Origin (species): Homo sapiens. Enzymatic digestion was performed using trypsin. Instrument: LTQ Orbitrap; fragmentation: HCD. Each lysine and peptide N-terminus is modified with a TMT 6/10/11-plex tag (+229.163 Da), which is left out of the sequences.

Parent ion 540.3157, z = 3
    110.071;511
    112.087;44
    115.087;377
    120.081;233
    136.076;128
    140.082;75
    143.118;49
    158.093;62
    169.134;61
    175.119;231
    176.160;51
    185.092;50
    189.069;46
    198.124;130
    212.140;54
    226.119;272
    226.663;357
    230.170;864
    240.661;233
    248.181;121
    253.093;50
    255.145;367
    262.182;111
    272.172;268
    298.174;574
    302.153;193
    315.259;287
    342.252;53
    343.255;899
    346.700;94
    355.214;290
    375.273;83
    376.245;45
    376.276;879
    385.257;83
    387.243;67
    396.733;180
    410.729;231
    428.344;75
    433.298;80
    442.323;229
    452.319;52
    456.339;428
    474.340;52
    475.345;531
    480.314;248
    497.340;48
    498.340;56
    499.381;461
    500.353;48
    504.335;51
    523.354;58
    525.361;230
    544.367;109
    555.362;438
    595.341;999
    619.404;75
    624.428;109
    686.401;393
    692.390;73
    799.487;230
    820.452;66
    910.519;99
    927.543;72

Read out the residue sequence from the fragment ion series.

The precursor appears at m/z 540.3157 with charge 3+; its neutral mass is 1617.925 Da.

The y-ion series, read from the C-terminus, with a start of 19.018 (water plus a proton):
y1 175.119: +156.101 = R
y2 272.172: +97.053 = P
y3 385.257: +113.085 = L/I
y4 498.340: +113.083 = L/I
y5 555.362: +57.022 = G
y6 686.401: +131.039 = M
y7 799.487: +113.086 = L/I
y8 927.543: +128.056 = Q
Remaining mass between the last y ion and MH+: 691.39 = residues left unassigned

b ions, from the N-terminus, starting at a proton (1.007):
b1 343.255: +342.248 = L/I with the terminal +229.16
b2 480.314: +137.059 = H
b3 595.341: +115.027 = D
b4 692.390: +97.049 = P
b5 820.452: +128.062 = Q

The matching sequence is LHDPQLMGIIPR, which has a calculated mass of 1617.923 Da. Telling L from I takes more than these masses.

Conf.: 99%
Fragment assignments: y1 (175.119), y2 (272.172), y3 (385.257), y4 (498.340), y5 (555.362), y6 (686.401), y7 (799.487), y8 (927.543), b1 (343.255), b2 (480.314), b2^2 (240.661), b3 (595.341), b3^2 (298.174), b4 (692.390), b4^2 (346.700), b5 (820.452), b5^2 (410.729), y1-17 (158.093), y2-17 (255.145), y8-17 (910.519), a1 (315.259), a2 (452.319), int(MG) (189.069), int(PQ-28) (198.124), int(PQ) (226.119), int(HD) (253.093), int(LMG) (302.153), imm(H) (110.071), imm(R-17) (112.087), tag ion (230.170)